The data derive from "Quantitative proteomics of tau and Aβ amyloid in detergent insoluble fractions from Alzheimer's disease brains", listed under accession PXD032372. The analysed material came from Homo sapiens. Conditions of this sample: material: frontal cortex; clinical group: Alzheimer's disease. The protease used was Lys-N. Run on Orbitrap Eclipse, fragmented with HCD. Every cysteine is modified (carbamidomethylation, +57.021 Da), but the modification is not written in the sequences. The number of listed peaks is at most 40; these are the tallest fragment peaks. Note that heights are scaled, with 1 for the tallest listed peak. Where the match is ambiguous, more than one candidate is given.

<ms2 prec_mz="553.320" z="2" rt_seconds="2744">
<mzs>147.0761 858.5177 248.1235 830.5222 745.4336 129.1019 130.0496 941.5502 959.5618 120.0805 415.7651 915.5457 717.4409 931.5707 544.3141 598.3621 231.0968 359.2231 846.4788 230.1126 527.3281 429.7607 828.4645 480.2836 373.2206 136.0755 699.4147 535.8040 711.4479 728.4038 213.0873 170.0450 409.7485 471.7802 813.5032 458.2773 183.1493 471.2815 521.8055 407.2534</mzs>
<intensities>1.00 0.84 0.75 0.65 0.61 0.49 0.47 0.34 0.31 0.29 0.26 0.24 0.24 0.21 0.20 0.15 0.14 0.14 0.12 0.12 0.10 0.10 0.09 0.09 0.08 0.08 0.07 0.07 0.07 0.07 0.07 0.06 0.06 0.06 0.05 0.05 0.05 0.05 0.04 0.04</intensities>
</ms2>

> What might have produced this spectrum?
KRLEAFLTQ - 99%

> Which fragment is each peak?
147.0761: y1, 248.1235: y2, 527.3281: b4, 598.3621: b5, 745.4336: b6, 373.2206: b6^2+, 858.5177: b7, 429.7607: b7^2+, 959.5618: b8, 480.2836: b8^2+, 130.0496: y1-NH3, 230.1126: y2-H2O, 231.0968: y2-NH3, 728.4038: b6-NH3, 941.5502: b8-H2O, 471.2815: b8-H2O^2+, 717.4409: a6, 830.5222: a7, 931.5707: a8, 544.3141: precursor-H2O^2+, 120.0805: F immonium

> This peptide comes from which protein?
Dual specificity mitogen-activated protein kinase kinase 1 (MAP2K1, Q02750), residues 48 to 56 (not unique: other genes encoding it, 1).

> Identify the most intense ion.
The ion observed at m/z 147.0761 is y1. It represents the last residue (Q), charge 1+.

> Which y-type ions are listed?
y1 and y2.